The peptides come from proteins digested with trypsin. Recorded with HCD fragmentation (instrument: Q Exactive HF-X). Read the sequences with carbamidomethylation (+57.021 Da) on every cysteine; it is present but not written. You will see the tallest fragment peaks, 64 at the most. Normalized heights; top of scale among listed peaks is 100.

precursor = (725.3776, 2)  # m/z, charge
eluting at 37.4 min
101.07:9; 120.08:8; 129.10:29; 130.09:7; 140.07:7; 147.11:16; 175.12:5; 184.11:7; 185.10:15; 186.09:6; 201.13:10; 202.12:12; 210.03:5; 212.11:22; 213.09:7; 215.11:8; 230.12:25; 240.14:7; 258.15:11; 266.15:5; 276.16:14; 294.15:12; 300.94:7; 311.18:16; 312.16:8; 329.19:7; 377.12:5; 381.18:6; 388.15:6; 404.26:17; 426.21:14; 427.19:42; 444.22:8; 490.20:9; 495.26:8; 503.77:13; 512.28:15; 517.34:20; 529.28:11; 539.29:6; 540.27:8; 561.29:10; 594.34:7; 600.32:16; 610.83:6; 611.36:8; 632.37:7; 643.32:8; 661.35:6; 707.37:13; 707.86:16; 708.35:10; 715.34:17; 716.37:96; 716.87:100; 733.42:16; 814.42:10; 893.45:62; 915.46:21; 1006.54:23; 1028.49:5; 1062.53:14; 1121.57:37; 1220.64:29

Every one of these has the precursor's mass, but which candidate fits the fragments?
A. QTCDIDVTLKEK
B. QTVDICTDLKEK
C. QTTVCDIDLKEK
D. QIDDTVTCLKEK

Which one? B, QTVDICTDLKEK. The b and y ions that match come to 6 for A, 15 for B, 7 for C and 4 for D.

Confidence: very strong, 99%
Marked peaks: 101.07 = a1; 129.10 = y1-H2O; 130.09 = y1-NH3; 147.11 = y1; 201.13 = internal TV; 202.12 = a2; 212.11 = b2-H2O; 213.09 = b2-NH3; 215.11 = internal VD; 230.12 = b2; 258.15 = y2-H2O; 276.16 = y2; 311.18 = b3-H2O; 329.19 = b3; 377.12 = internal CTD; 404.26 = y3; 426.21 = b4-H2O; 427.19 = b4-NH3; 444.22 = b4; 490.20 = internal DICT; 495.26 = y8-NH3^2; 503.77 = y8^2; 517.34 = y4; 539.29 = b5-H2O; 561.29 = y9^2; 610.83 = y10^2; 632.37 = y5; 643.32 = b11-H2O^2; 661.35 = y11^2; 716.37 = precursor-H2O^2; 716.87 = precursor-NH3^2; 733.42 = y6; 893.45 = y7; 1006.54 = y8; 1028.49 = b9-H2O; 1121.57 = y9; 1220.64 = y10
Probable co-eluting peptide: SDGQFTVDAPEQR [z=2] - 175.12 = y1; 388.15 = b4; 529.28 = y4; 600.32 = y5; 715.34 = y6; 814.42 = y7; 1062.53 = y9